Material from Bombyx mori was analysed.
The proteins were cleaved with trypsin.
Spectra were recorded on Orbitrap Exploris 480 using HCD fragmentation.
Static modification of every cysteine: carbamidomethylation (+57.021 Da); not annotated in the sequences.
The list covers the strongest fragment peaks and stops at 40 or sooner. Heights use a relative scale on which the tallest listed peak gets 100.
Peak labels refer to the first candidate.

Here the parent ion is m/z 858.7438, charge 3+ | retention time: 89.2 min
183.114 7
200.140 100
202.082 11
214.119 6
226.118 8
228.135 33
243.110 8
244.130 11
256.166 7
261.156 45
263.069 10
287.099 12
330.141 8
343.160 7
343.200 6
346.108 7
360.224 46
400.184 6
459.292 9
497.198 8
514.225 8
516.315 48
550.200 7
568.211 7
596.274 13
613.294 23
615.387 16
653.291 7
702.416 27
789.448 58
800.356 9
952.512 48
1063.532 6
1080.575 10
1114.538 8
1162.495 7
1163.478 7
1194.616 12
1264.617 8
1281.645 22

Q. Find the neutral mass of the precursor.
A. The calculation (m/z − 1.00728) × 3 returns 2573.210 Da.

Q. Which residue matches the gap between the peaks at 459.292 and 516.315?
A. Delta = 57.023; match: glycine (G) (residue mass 57.021).

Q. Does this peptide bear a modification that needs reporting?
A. Yes, it bears oxidation on M9.

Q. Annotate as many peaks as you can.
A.
y2: 261.16
y3: 360.22
y4: 459.29
y5: 516.32
y6: 615.39
y7: 702.42
y8: 789.45
y9: 952.51
y10: 1080.58
y11: 1194.62
y12: 1281.65
b2: 228.14
b3: 343.16
b4: 400.18
b5: 514.23
b6: 613.29
y2-NH3: 244.13
y3-NH3: 343.20
y12-NH3: 1264.62
b5-NH3: 497.20
b6-NH3: 596.27
b7-NH3: 653.29
b8-NH3: 800.36
b11-H2O: 1162.50
b11-NH3: 1163.48
a2: 200.14
internal-SN: 202.08
internal-NV: 214.12
internal-NQ: 243.11
internal-VGV: 256.17
internal-M[+15.9949]D: 263.07
internal-DGN: 287.10
internal-SNQ: 330.14

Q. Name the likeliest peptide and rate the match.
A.
- NIDGNVGFM[+15.9949]DTLSNQYSSVGVVNK 0.99

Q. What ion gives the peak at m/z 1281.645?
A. m/z 1281.645, ion y12, the last 12 residues (SNQYSSVGVVNK), charge 1+.

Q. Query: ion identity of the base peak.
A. m/z 200.140 is identified as a2, representing the first 2 residues (NI), charge 1+, minus CO.

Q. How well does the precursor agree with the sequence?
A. The m/z calculates to 858.7429, so the error is +1.1 ppm.

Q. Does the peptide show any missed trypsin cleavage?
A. No missed sites.